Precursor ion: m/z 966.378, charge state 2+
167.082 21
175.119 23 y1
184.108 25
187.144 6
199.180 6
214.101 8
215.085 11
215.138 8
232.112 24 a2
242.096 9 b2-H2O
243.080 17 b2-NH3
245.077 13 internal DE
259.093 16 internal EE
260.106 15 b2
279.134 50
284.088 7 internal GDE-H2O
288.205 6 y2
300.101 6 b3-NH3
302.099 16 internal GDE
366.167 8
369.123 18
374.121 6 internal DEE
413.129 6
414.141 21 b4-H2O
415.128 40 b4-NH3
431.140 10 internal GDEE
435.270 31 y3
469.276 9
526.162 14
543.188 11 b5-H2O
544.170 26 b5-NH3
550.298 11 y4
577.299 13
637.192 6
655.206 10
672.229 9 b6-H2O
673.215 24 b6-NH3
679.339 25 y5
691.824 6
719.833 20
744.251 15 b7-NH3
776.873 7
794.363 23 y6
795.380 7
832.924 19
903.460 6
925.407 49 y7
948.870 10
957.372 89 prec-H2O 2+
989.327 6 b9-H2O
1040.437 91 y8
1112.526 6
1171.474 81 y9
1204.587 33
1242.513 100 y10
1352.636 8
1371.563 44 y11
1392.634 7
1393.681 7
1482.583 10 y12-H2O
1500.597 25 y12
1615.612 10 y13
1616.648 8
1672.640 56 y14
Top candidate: QMGDEEAMDMDEDFIR
Match confidence: secure, 99%
Runners-up: n/a
Elemental formula: C77H118N20O32S3; Theoretical neutral mass: 1930.7383 Da; Matched intensity: 73%; Bond coverage: 14 of 15; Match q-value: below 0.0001; Protein: Lysine--tRNA ligase (lysS, O67258); Residues: 534-549; Protein's organism: Aquifex aeolicus; Precursor neutral mass: 1930.741 Da; Order taken from the database: Q1-M2

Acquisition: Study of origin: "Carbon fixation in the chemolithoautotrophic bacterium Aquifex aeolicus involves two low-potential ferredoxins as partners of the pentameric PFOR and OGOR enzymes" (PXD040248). The sample derives from Aquifex aeolicus. Sample details: strain: VF5; material: cells; medium: SME mineral medium with thiosulfate under H2/CO2; time: late exponential phase; extract: total protein extract (5% SDS), S-Trap digestion. The proteins had been digested by trypsin. MS2 spectra: HCD, acquired on Q Exactive.